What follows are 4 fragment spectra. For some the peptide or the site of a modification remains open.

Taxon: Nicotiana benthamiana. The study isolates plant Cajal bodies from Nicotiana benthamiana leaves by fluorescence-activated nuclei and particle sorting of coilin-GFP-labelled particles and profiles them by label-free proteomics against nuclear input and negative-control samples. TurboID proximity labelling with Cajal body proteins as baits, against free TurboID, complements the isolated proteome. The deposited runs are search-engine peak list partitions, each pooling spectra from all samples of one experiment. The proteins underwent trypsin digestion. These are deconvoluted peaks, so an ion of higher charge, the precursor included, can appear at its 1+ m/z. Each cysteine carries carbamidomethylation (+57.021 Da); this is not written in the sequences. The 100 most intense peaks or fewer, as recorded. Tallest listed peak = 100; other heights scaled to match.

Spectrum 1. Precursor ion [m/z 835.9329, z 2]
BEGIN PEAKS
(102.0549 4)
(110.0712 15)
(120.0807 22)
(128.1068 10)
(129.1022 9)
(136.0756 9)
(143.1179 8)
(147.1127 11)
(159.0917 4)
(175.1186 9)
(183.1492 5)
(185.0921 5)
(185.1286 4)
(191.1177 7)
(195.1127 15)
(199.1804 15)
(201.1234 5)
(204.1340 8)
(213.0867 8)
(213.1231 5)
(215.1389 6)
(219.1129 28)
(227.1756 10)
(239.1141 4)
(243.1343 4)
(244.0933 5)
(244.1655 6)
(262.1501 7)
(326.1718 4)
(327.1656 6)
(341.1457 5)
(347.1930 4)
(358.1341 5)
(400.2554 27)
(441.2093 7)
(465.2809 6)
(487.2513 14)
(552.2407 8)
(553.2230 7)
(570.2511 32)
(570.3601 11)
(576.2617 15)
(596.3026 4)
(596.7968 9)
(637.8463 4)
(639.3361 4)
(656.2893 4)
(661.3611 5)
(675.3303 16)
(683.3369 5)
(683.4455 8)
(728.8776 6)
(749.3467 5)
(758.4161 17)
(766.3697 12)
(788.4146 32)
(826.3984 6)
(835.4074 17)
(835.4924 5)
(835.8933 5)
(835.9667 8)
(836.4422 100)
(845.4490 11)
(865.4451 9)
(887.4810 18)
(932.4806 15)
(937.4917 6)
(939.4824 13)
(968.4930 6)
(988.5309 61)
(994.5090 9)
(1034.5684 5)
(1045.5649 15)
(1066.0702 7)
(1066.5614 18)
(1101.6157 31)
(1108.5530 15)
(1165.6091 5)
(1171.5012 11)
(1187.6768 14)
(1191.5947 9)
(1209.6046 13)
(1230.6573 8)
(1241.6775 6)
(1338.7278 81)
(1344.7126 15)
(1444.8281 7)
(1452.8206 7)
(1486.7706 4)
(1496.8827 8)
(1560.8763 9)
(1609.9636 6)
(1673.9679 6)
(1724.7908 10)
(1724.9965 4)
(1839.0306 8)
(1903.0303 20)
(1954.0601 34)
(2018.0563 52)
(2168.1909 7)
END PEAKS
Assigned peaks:
| m/z | ion |
|---|---|
| 102.05 | immonium E |
| 128.11 | a(1) |
| 129.10 | y(1)-H2O |
| 147.11 | y(1) |
| 185.13 | a(2) |
| 195.11 | b(2)-H2O |
| 213.12 | b(2) |
| 327.17 | b(3) |
| 347.19 | y(3) |
| 358.13 | internal NNE |
| 441.21 | b(4) |
| 552.24 | b(5)-H2O |
| 553.22 | b(5)-NH3 |
| 570.25 | b(5) |
| 576.26 | y(5) |
| 675.33 | y(6) |
| 683.34 | b(6) |
| 766.37 | b(7)-H2O |
| 788.41 | y(7) |
| 865.45 | b(8)-H2O |
| 887.48 | y(8) |
| 988.53 | y(9) |
| 1101.62 | y(10) |
| 1230.66 | y(11) |
Putative peptide: [+42.0106]-IGNNEITVLVNDAEK
Estimated probability: 0.60

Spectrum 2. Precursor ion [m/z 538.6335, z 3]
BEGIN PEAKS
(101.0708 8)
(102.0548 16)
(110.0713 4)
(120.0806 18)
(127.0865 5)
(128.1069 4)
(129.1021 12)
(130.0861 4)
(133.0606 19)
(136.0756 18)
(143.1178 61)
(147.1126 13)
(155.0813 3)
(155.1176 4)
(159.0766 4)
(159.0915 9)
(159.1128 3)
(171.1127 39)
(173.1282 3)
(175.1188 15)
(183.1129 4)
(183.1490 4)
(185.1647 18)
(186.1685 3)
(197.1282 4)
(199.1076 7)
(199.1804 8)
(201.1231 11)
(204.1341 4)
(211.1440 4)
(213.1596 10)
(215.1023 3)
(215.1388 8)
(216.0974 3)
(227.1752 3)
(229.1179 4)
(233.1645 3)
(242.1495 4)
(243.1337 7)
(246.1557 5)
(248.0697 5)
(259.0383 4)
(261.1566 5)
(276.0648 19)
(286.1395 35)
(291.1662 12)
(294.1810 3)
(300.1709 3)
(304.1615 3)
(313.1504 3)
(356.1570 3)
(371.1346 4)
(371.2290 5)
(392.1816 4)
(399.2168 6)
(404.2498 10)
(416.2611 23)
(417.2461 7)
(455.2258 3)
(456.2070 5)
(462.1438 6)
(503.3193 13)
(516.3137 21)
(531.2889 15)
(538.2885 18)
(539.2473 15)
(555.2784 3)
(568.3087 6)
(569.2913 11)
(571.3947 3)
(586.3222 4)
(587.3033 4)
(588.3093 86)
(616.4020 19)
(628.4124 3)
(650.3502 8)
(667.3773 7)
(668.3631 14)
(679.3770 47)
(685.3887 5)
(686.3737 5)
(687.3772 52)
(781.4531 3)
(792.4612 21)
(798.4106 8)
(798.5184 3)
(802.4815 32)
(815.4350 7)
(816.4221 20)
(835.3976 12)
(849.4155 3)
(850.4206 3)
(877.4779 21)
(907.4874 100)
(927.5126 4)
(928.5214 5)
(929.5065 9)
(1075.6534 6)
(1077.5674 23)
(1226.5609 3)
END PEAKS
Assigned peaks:
| m/z | ion |
|---|---|
| 175.12 | y(1) |
| 185.16 | a(2) |
| 186.17 | a(2) iso1 |
| 213.16 | b(2) |
| 242.15 | internal GIA |
| 246.16 | y(2) |
| 286.14 | internal Q[+0.9840]VG |
| 371.23 | internal GTVL |
| 416.26 | y(4) |
| 531.29 | y(5) |
| 568.31 | b(6)-H2O |
| 569.29 | b(6)-NH3 |
| 586.32 | b(6) |
| 588.31 | y(6) |
| 667.38 | b(7)-H2O |
| 668.36 | b(7)-NH3 |
| 685.39 | b(7) |
| 687.38 | y(7) |
| 798.41 | y(8)-H2O |
| 816.42 | y(8) |
| 927.51 | b(9) |
| 928.52 | b(9) iso1 |
| 929.51 | y(9) |
Putative peptide: IVNTGTVLQ[+0.9840]VGDGIAR
Estimated probability: 0.85
Competing matches: IVN[+0.9840]TGTVLQVGDGIAR (0.10)
Chemical formula: C69H120N20O24

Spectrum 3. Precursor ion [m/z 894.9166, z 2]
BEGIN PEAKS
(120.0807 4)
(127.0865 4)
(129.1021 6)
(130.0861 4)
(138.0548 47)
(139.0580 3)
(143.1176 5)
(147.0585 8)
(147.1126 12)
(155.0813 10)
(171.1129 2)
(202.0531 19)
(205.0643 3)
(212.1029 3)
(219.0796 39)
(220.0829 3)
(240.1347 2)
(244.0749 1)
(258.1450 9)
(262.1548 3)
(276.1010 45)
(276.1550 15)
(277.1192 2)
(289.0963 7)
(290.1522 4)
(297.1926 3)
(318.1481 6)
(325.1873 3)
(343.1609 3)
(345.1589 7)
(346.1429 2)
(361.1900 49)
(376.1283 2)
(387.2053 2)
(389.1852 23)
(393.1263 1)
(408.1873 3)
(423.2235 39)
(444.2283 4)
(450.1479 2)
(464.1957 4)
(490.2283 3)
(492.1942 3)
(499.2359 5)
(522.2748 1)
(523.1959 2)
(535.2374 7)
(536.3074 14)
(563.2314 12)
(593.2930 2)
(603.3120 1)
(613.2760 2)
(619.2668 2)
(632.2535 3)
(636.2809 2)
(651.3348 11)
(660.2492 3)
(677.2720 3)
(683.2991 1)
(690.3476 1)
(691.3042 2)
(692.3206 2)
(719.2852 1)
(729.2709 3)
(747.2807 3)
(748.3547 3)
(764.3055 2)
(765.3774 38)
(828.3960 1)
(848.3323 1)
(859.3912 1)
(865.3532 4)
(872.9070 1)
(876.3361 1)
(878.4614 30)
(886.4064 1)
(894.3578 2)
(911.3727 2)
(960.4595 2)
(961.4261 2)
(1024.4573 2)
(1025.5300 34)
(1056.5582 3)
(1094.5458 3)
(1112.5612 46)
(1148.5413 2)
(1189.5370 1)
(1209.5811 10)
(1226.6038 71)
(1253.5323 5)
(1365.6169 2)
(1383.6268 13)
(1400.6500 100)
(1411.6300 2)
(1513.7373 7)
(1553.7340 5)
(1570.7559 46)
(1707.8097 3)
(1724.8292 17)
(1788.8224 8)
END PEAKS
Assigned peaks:
| m/z | ion |
|---|---|
| 120.08 | immonium F |
| 129.10 | y(1)-H2O |
| 130.09 | y(1)-NH3 |
| 147.11 | y(1) |
| 258.15 | y(2)-H2O |
| 276.16 | y(2) |
| 318.15 | internal GIM[+15.9949] |
| 343.16 | internal IND |
| 423.22 | y(3) |
| 490.23 | internal FIND |
| 499.24 | b(5)-CH4SO |
| 535.24 | a(5) |
| 536.31 | y(4) |
| 563.23 | b(5) |
| 613.28 | b(6)-CH4SO |
| 651.33 | y(5) |
| 660.25 | b(6)-NH3 |
| 677.27 | b(6) |
| 747.28 | b(7)-NH3 |
| 748.35 | y(6)-NH3 |
| 764.31 | b(7) |
| 765.38 | y(6) |
| 878.46 | y(7) |
| 886.41 | precursor-NH3++ |
| 911.37 | b(8) |
| 960.46 | b(9)-CH4SO |
| 1024.46 | b(9) |
| 1025.53 | y(8) |
| 1094.55 | y(9)-H2O |
| 1112.56 | y(9) |
| 1189.54 | b(11)-CH4SO |
| 1209.58 | y(10)-NH3 |
| 1226.60 | y(10) |
| 1253.53 | b(11) |
| 1788.82 | precursor |
Putative peptide: [+43.0058]-AMGIM[+15.9949]NSFINDIFEK
Estimated probability: 0.55
Competing matches: [+43.0058]-AM[+15.9949]GIMNSFINDIFEK (0.10)

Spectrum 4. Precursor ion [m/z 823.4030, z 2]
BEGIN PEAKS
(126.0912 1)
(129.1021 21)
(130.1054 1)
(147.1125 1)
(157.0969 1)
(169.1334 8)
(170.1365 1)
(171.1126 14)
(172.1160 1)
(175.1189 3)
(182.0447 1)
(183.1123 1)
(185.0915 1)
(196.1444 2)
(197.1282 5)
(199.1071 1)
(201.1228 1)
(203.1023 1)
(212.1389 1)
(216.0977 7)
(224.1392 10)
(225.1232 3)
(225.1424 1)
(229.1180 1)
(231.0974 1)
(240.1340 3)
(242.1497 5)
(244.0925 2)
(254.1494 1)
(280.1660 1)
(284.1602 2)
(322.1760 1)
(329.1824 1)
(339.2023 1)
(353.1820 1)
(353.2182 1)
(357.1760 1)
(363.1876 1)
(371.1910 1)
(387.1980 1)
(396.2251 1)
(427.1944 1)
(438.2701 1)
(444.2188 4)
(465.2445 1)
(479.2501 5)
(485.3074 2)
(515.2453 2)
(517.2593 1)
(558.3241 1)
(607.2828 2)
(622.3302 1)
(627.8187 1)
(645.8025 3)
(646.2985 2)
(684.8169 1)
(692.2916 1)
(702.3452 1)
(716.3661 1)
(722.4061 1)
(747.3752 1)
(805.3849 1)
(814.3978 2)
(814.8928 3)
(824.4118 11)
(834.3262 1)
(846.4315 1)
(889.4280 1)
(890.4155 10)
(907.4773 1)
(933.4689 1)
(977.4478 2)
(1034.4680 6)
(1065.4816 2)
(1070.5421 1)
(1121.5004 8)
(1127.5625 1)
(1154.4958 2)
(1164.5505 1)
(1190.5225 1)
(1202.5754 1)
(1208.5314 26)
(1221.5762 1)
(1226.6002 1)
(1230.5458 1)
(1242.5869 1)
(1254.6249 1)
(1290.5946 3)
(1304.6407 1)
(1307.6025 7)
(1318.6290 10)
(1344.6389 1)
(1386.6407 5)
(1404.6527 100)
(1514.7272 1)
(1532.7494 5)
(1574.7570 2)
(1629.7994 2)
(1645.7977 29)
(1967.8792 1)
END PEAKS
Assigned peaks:
| m/z | ion |
|---|---|
| 157.10 | internal SP-CO |
| 169.13 | internal PV-CO |
| 170.14 | internal PV-CO iso1 |
| 175.12 | y(1) |
| 185.09 | internal SP |
| 197.13 | internal PV |
| 224.14 | b(2)-H2O |
| 225.12 | b(2)-NH3 |
| 225.14 | b(2)-H2O iso1 |
| 242.15 | b(2) |
| 284.16 | internal PVS |
| 322.18 | b(3)-NH3 |
| 339.20 | b(3) |
| 371.19 | internal PVSS |
| 387.20 | y(3) |
| 427.19 | y(4)-NH3 |
| 438.27 | b(4) |
| 444.22 | y(4) |
| 515.25 | internal PVSSGS |
| 607.28 | y(5) |
| 814.40 | precursor-H2O++ |
| 814.89 | precursor-NH3++ |
| 890.42 | y(7) |
| 977.45 | y(8) |
| 1034.47 | y(9) |
| 1121.50 | y(10) |
| 1190.52 | y(11)-H2O |
| 1202.58 | b(11) |
| 1208.53 | y(11) |
| 1242.59 | b(12)-NH3 |
| 1307.60 | y(12) |
| 1386.64 | y(13)-H2O |
| 1404.65 | y(13) |
| 1514.73 | y(14)-H2O |
| 1532.75 | y(14) |
| 1645.80 | precursor |
Putative peptide: [+42.0106]-AKPVSSGSPWYGPDR
Estimated probability: 0.85
Chemical formula: C74H108N20O23